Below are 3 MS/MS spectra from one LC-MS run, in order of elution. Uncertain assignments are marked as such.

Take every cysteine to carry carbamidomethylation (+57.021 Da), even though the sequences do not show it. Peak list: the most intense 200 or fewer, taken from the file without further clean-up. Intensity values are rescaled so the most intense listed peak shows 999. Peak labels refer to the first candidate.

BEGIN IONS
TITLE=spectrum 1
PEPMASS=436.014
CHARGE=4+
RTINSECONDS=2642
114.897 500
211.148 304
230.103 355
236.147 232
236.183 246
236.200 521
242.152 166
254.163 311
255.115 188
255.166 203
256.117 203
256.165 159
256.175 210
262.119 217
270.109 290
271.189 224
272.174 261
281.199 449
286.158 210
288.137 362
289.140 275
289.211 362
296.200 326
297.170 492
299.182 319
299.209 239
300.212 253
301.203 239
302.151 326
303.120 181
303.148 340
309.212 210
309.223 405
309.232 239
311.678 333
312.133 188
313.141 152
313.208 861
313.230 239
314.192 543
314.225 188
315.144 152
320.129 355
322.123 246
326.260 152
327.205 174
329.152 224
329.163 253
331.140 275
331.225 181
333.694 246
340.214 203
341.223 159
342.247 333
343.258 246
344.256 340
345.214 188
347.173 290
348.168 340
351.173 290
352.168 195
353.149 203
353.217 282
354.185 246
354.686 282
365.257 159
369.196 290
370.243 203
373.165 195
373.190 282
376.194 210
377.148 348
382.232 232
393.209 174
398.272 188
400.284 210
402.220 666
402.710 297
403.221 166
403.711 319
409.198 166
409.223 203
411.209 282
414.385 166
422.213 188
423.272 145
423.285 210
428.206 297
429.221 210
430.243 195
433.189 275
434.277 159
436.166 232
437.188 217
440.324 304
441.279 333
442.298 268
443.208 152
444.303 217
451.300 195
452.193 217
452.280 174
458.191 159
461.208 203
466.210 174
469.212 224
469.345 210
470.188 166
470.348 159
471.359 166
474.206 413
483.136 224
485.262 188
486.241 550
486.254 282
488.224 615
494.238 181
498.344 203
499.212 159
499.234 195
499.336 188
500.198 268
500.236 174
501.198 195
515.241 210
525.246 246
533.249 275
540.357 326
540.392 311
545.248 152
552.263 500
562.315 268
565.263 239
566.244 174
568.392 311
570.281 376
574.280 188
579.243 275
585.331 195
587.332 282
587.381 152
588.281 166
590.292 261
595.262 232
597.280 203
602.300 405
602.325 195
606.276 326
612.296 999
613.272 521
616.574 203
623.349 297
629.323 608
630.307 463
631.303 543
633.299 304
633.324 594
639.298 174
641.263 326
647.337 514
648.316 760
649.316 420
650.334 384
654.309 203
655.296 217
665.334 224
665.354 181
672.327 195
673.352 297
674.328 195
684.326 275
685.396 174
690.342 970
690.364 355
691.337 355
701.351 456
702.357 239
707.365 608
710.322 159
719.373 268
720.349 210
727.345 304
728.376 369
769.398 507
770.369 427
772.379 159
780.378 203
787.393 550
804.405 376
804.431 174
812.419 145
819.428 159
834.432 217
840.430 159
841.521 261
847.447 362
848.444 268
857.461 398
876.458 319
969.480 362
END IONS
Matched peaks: 331.225: y2, 650.334: y5, 707.365: y6, 354.185: y6++, 804.405: y7, 402.710: y7++, 587.332: y11++, 398.272: b4, 568.392: b6, 313.208: b10+++, 314.192: y2-NH3, 429.221: y3-NH3, 485.262: y4-H2O, 486.241: y4-NH3, 633.299: y5-NH3, 690.342: y6-NH3, 787.393: y7-NH3, 540.392: a6
Top hit: GIVKVAAVKAPGFGDRR
Est. probability: 90%
Formula: C78H133N25O20
Theoretical neutral mass: 1740.0159 Da
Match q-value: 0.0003

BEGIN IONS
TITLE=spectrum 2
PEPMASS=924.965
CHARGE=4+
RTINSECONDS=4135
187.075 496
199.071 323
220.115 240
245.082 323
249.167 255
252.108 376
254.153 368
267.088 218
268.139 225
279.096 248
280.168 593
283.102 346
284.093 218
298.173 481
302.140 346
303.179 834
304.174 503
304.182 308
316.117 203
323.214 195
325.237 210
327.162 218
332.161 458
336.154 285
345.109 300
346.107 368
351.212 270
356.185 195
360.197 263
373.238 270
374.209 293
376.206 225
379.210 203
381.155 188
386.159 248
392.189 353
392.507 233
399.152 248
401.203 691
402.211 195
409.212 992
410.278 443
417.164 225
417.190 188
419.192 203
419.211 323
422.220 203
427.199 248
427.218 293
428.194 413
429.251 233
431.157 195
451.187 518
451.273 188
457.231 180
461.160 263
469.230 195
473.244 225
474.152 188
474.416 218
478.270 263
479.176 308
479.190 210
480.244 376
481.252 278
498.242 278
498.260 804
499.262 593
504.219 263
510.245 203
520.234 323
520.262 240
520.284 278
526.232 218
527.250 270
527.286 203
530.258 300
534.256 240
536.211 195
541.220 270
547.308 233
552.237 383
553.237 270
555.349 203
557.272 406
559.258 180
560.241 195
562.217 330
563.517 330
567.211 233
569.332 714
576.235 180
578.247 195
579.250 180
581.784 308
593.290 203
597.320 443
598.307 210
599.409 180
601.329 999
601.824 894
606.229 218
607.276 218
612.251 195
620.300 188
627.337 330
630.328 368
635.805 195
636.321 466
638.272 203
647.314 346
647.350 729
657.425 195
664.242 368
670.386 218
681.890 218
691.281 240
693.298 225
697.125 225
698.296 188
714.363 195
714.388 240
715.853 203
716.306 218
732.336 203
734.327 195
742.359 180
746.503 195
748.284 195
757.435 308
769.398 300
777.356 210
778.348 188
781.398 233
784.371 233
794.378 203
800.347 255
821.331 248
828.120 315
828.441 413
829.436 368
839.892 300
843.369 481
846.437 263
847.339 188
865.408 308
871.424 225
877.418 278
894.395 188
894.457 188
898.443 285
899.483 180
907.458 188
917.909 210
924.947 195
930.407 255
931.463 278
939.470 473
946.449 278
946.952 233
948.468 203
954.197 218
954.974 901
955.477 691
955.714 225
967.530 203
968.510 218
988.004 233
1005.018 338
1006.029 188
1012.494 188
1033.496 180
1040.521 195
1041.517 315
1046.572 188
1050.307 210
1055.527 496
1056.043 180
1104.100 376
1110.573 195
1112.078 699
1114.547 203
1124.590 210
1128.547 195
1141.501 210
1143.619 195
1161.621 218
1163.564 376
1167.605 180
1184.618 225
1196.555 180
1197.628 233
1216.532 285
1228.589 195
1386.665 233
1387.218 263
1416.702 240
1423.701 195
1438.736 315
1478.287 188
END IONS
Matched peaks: 303.179: y3, 647.350: y6, 846.437: y8, 601.329: y11++, 715.853: y13++, 954.974: y17++, 302.140: b3, 417.164: b4, 630.328: y6-NH3, 828.441: y8-H2O, 1184.618: y11-NH3, 946.449: y17-NH3++, 399.152: b4-H2O, 562.217: b5-H2O, 732.336: b7-H2O, 304.182: y3 isotope, 946.952: y17-NH3++ isotope, 955.477: y17++ isotope
Top hit: TAEDYLGEPVTEAVITVPAYFNDAQRQATKDAGR
Est. probability: 60%

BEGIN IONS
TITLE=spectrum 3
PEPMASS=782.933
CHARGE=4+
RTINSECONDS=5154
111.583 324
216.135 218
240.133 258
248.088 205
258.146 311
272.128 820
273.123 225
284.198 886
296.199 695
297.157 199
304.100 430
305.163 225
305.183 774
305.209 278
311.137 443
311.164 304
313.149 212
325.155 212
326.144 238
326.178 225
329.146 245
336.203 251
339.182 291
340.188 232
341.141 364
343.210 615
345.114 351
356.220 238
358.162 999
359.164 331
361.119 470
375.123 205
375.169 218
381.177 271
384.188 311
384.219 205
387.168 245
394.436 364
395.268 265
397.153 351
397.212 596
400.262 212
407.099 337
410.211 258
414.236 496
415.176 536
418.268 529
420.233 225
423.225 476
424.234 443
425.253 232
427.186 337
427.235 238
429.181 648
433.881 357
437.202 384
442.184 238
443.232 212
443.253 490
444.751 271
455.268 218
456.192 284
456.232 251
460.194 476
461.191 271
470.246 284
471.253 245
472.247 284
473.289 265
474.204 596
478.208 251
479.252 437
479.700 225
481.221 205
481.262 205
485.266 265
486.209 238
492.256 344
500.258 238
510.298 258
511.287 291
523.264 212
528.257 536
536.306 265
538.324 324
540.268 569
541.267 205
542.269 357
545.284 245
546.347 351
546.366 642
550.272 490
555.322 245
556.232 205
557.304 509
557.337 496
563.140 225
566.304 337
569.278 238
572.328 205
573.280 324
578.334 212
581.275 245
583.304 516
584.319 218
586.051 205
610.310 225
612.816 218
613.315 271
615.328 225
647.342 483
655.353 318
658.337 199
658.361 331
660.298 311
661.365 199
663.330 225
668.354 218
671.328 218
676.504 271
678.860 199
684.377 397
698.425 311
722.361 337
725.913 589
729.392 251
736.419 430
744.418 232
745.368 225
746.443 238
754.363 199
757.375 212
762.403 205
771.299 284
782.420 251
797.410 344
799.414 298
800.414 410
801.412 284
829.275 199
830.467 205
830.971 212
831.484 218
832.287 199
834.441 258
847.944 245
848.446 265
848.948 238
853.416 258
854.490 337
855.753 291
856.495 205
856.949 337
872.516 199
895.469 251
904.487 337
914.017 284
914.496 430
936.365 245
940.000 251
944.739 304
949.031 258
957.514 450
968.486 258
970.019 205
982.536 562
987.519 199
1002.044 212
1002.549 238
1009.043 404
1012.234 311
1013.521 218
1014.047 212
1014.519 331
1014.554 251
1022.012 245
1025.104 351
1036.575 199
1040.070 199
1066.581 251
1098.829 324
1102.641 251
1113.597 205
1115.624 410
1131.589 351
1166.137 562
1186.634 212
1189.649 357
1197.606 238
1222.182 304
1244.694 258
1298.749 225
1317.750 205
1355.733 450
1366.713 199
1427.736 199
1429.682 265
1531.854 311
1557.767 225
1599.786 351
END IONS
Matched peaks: 305.183: y3, 418.268: y4, 546.366: y5, 746.443: y7, 658.361: y12++, 830.467: y15++, 1009.043: y18++, 1222.182: y22++, 284.198: b3, 1014.519: b19++, 904.487: b25+++, 216.135: y2-H2O, 400.262: y4-H2O, 856.495: y8-H2O, 1113.597: y20-NH3++, 569.278: b6-H2O, 668.354: b7-H2O, 830.971: y15++ isotope
Top hit: ILGMGDVLSLIEDIESKVDRAQAEKLASK
Est. probability: 90%
Formula: C135H234N36O46S
Theoretical neutral mass: 3127.6799 Da
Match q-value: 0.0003

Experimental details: Digestion protease: trypsin.